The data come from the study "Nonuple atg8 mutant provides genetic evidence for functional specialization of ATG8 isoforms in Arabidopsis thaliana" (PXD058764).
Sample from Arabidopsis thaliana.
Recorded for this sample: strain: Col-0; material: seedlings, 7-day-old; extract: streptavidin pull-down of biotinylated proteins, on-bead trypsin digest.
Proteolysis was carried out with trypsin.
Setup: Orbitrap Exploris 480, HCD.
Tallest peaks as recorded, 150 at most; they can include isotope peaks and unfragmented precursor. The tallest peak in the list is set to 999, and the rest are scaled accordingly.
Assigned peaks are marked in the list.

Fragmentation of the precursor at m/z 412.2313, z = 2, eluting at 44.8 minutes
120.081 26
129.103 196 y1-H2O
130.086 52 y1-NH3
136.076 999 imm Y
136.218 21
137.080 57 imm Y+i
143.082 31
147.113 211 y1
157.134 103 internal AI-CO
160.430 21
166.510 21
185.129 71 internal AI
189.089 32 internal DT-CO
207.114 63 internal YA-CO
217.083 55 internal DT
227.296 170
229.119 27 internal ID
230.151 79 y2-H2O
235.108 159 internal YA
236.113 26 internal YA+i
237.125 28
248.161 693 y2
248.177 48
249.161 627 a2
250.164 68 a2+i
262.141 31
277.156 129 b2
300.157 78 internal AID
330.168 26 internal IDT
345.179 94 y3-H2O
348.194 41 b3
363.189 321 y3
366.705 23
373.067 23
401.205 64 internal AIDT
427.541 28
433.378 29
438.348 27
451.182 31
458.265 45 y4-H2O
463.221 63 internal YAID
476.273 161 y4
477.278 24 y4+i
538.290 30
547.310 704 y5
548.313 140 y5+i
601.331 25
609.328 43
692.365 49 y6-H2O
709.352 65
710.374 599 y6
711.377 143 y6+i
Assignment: IYAIDTK (prob. 99%)
Modified residues: none
Chemical formula: C38H62N8O12
Theoretical neutral mass: 822.4487 Da
Share of listed intensity explained: 90%
Measured neutral mass: 822.448 Da
Order not shown by the fragments: none